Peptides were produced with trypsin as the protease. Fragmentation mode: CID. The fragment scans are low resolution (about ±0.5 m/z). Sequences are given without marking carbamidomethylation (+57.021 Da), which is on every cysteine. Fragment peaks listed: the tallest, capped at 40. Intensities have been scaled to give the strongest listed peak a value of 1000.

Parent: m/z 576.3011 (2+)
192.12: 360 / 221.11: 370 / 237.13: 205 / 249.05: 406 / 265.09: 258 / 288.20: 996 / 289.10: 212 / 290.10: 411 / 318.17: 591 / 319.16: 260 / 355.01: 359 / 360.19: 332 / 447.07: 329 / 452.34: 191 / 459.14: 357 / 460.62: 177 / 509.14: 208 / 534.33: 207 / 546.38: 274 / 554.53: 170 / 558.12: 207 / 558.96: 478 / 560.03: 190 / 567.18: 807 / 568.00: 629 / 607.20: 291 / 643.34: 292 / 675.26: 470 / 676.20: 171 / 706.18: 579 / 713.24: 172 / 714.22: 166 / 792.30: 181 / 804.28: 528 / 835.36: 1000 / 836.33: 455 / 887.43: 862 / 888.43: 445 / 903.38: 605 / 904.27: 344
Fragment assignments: a2 at 237.13 | b2 at 265.09 | y4 at 360.19 | y5 at 459.14 | b4 at 509.14 | p-H2O++ at 567.18 | y7 at 643.34 | b6-H2O at 675.26 | b6-H2O isotope at 676.20 | b7 at 792.30 | y9 at 887.43 | y9 isotope at 888.43
Candidate sequences:
1. YTDEALVAAAK (confidence 99%)
PTMs: none
Elemental formula: C51H82N12O18
Explained intensity: 30%
Measured neutral mass: 1150.588 Da
Order not shown by the fragments: Y1-T2, D3-E4, A5-L6, A8-K11